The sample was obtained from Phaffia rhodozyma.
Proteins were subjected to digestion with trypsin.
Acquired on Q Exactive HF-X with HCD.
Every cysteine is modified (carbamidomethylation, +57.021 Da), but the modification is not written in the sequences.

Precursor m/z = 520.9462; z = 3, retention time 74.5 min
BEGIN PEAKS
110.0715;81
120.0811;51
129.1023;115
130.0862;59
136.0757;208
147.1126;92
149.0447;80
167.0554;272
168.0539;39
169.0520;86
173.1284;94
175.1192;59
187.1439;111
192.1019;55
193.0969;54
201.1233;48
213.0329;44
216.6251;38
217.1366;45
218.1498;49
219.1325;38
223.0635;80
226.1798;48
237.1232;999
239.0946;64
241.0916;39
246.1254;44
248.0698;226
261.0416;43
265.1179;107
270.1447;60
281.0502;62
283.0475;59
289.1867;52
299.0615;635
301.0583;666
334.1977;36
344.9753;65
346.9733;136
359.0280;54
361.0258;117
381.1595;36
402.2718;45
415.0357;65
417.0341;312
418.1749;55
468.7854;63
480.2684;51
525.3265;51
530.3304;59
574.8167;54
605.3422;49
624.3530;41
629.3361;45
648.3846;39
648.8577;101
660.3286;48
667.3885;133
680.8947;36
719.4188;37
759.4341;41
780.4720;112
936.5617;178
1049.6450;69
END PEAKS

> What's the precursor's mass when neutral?
Result 1559.817 Da; calc: (m/z − 1.00728) × 3.

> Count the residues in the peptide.
It contains 14 residues.

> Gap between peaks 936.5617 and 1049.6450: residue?
gap=113.0833; residue=leucine or isoleucine (L/I); residue mass=113.0841

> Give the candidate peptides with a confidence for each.
TYSCLGVIHQLAAK, high, 99%

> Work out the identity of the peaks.
237.1232 (a(2)) | 136.0757 (Y immonium) | 936.5617 (y(9)) | 667.3885 (y(6)) | 129.1023 (y(1)-H2O) | 780.4720 (y(7)) | 265.1179 (b(2)) | 648.8577 (y(12)²⁺) | 147.1126 (y(1)) | 110.0715 (H immonium) | 1049.6450 (y(10)) | 468.7854 (y(9)²⁺) | 530.3304 (y(5)) | 130.0862 (y(1)-NH3) | 418.1749 (internal SCLG) | 289.1867 (y(3)) | 525.3265 (y(10)²⁺) | 605.3422 (y(11)²⁺) | 218.1498 (y(2)) | 201.1233 (y(2)-NH3) | 402.2718 (y(4)) | 334.1977 (y(6)²⁺)

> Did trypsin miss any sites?
Missed cleavages: none.

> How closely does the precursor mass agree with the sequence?
Taking 520.9449 as the calculated m/z, the error equals +2.4 ppm.